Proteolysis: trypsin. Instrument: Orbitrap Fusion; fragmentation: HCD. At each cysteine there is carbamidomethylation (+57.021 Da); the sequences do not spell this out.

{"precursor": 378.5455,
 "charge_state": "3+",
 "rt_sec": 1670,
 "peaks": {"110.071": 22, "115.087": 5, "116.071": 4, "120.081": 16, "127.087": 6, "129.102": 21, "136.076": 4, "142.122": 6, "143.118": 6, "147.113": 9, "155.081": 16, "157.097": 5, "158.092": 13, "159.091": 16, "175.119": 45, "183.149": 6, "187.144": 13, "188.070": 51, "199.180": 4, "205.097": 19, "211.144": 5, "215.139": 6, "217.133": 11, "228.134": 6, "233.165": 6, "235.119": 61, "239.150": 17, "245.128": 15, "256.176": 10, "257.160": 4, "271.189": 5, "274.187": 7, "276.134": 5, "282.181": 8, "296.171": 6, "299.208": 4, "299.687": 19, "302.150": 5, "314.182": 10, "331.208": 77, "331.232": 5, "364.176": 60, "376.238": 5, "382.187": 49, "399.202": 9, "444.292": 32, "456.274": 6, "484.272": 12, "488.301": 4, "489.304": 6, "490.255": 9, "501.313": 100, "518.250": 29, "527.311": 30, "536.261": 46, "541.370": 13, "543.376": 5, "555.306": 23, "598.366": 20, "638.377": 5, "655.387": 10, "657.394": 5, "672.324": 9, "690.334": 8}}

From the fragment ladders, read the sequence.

Precursor neutral mass is 1132.615 Da (m/z 378.5455, charge state 3+).

Stepping through the y ions from the C-terminus, beginning from water plus a proton (19.018):
y1 175.119: +156.101 = R
y2 274.187: +99.068 = V
y3 331.208: +57.021 = G
y4 444.292: +113.084 = L/I
y5 501.313: +57.021 = G
y6 598.366: +97.053 = P
y7 655.387: +57.021 = G
Interval from the last y ion to the full peptide (MH+): 478.23 = residues not identified by this step

The b ions, taken from the N-terminus, build up from a proton (1.007):
b2 235.119: +234.112 = a gap (could be A + Y, or F + S, or H + P, in either order)
b3 382.187: +147.068 = F
b5 536.261: +154.074 = a gap (could be G + P, in either order)
b7 690.334: +154.073 = a gap (could be G + P, in either order)

Across the two ladders, b 382.187 to the complement of y 655.387: 97.06 = P

From these steps alone: <gap 234.112>FPGPGLGVR. Each L may be isoleucine.

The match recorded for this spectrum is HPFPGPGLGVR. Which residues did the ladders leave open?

234.112 Da is HP, whose residues add up to 234.112.
The peptide's calculated mass is 1132.614 Da.

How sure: high
Peak annotations: 110.071 imm(H), 120.081 imm(F), 127.087 int(PG-CO), 129.102 int(GV-CO), 155.081 int(PG), 157.097 int(GV), 158.092 y1-NH3, 175.119 y1, 217.133 int(PF-CO), 228.134 int(GLG), 235.119 b2, 245.128 int(PF), 256.176 y2-H2O, 257.160 y2-NH3, 274.187 y2, 299.687 y6²⁺, 302.150 int(FPG), 314.182 y3-NH3, 331.208 y3, 364.176 b3-H2O, 382.187 b3, 399.202 int(PFPG), 444.292 y4, 501.313 y5, 518.250 b5-H2O, 536.261 b5, 598.366 y6, 655.387 y7, 672.324 b7-H2O, 690.334 b7